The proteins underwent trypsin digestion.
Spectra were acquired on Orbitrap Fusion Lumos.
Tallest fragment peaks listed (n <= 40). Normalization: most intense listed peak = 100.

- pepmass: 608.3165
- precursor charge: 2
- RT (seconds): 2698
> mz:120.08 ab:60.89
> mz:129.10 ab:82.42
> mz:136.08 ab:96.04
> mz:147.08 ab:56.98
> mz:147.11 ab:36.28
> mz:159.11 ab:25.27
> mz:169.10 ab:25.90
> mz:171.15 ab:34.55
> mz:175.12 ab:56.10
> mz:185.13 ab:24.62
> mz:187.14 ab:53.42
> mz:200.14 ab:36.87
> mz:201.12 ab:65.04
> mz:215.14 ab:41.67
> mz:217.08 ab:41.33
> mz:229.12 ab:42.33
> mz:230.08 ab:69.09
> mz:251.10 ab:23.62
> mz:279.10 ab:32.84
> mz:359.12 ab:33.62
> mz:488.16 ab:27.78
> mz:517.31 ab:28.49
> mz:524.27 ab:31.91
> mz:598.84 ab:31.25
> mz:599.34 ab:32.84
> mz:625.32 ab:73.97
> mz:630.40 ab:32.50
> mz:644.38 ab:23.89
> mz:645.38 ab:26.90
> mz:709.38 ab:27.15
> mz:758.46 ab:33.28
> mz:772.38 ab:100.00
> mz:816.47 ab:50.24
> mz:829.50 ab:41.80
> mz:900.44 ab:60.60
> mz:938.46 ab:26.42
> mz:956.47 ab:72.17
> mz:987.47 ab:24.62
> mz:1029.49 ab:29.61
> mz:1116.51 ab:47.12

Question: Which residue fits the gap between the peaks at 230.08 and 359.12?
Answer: Peak-to-peak difference 129.04; matches glutamate (E), residue mass 129.04.

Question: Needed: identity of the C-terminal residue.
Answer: Glycine (G)

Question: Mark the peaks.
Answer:
y2: 147.08
b2: 230.08
b3: 359.12
b4: 488.16
b8: 956.47
b8-H2O: 938.46

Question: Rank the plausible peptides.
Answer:
1. NDEELNKLLAG - 99%

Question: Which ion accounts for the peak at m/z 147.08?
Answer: mz=147.08; ion=y2; description=the last 2 residues (AG), charge 1+